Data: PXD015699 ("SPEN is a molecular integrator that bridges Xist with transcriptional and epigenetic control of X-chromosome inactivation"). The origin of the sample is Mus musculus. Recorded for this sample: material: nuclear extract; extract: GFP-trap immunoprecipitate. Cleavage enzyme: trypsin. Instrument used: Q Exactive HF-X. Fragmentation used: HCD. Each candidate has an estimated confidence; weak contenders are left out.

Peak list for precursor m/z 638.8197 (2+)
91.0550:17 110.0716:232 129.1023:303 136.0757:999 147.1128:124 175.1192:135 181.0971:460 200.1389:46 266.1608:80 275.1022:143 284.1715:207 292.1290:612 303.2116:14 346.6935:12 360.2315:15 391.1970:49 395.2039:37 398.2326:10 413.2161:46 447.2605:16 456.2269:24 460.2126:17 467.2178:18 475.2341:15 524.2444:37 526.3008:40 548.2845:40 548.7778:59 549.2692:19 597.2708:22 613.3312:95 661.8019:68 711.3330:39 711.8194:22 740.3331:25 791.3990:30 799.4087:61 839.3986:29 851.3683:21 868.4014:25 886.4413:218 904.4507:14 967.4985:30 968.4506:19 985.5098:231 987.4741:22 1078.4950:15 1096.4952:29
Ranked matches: {"YQVSWSLEHK": "confident"}
Share of listed intensity explained: 75% | Bond coverage: 8 of 9 | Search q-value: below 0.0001 | Observed mass: 1275.625 Da
Assignments: 110.0716: immonium H; 129.1023: y1-H2O; 136.0757: immonium Y; 147.1128: y1; 266.1608: y2-H2O; 275.1022: b2-NH3; 284.1715: y2; 292.1290: b2; 391.1970: b3; 395.2039: y3-H2O; 413.2161: y3; 526.3008: y4; 548.2845: y9-H2O(2+); 548.7778: y9-NH3(2+); 613.3312: y5; 799.4087: y6; 886.4413: y7; 967.4985: y8-H2O; 985.5098: y8